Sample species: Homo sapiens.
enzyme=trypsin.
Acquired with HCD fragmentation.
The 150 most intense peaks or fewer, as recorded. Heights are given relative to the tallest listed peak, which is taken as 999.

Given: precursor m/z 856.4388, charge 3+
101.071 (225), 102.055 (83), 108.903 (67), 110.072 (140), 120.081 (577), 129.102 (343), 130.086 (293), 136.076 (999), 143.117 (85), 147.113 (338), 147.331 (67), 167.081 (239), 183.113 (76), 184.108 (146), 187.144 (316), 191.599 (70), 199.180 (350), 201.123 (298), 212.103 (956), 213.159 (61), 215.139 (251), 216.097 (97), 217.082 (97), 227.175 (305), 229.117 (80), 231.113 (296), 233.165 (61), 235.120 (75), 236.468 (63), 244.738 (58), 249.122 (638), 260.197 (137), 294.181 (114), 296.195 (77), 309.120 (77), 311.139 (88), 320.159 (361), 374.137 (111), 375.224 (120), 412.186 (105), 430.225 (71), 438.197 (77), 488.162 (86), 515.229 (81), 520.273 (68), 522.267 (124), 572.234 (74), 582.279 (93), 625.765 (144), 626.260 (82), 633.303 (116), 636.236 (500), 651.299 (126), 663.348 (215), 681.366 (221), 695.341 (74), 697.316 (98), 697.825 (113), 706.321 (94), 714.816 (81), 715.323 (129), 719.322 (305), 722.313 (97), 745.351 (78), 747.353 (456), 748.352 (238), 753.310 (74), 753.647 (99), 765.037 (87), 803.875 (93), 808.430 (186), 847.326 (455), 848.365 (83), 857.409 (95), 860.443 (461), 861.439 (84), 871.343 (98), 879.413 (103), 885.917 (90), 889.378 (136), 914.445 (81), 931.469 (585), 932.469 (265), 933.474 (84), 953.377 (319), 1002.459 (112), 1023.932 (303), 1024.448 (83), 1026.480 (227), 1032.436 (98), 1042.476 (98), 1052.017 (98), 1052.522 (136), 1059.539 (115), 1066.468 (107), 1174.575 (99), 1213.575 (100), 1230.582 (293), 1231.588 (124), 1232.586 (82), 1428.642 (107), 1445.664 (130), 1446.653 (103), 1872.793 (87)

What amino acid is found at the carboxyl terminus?
Lysine, i.e. K.

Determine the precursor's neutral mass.
With 1.00728 as the proton mass, (m/z − 1.00728) × 3 = 2566.295 Da.

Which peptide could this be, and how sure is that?
GVYFTLVTLQSQGNQALNEEDIK
Est. probability: 99%

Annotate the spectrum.
y1 147.113, y2 260.197, y3 375.224, y5 633.303, y6 747.353, y7 860.443, y8 931.469, y9 1059.539, y11 1230.582, y13 1445.664, b3 320.159, b6 681.366, y1-17 130.086, y8-17 914.445, y11-17 1213.575, y13-17 1428.642, y16-17^2 885.917, b6-18 663.348, a2 129.102, int YFT 412.186, int NEED 488.162, immonium Q 101.071, immonium E 102.055, immonium F 120.081, immonium Y 136.076, y6 13C 748.352, y7 13C 861.439, y8 13C 932.469, y8 13C2 933.474, y11 13C 1231.588, y11 13C2 1232.586

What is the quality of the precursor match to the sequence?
+1.2 ppm, based on a calculated m/z of 856.4378.

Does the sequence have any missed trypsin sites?
The peptide contains none.